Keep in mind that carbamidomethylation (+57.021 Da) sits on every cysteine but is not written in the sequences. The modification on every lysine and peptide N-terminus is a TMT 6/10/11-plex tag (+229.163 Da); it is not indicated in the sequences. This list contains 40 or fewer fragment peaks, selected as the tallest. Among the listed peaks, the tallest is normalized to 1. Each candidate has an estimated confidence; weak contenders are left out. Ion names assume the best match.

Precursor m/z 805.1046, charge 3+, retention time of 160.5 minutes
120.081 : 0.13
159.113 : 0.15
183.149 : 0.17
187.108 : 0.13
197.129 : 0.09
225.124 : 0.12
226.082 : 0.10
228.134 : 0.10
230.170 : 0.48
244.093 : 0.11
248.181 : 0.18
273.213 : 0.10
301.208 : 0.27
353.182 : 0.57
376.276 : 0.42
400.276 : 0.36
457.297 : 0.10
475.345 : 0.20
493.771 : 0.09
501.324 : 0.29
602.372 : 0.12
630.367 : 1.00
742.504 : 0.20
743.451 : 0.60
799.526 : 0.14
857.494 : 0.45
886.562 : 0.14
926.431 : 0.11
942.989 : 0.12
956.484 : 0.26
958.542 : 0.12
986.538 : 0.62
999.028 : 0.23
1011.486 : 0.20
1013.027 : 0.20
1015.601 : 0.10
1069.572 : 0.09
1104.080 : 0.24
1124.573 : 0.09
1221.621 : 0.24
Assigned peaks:
m/z 630.367: b4+
m/z 986.538: b7+
m/z 743.451: b5+
m/z 230.170: intact tag
m/z 857.494: b6+
m/z 400.276: b2+
m/z 501.324: b3+
m/z 301.208: b1+
m/z 956.484: b15++
m/z 1104.080: b18-H2O++
m/z 1013.027: b16++
m/z 159.113: internal-SV-CO
m/z 187.108: internal-SV
m/z 602.372: a4+
m/z 958.542: a7+
m/z 244.093: internal-NE
m/z 273.213: a1+
m/z 226.082: internal-NE-H2O
m/z 228.134: internal-LN
m/z 1069.572: b17++
Assignment: AVTELNEPLSNEDRNLLSVA - 90%
Modifications: only the fixed ones; Theoretical neutral mass: 2412.2699 Da; Precursor mass error: +9.1 ppm; Cleavages seen: 10 of 19; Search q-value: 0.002; Protein match: 14-3-3 protein eta (YWHAH, Q04917); Position in protein: 29-48; Observed mass: 2412.292 Da; Specificity: one end was not made by the enzyme

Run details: Origin (species): Homo sapiens. Sample details: material: lung tissue; clinical group: never-smoker lung adenocarcinoma without EGFR or ALK alteration; extract: tryptic peptides, high-pH reversed-phase fraction, global proteome; fraction: 9. The enzyme used for digestion was trypsin. Acquired on Q Exactive with HCD.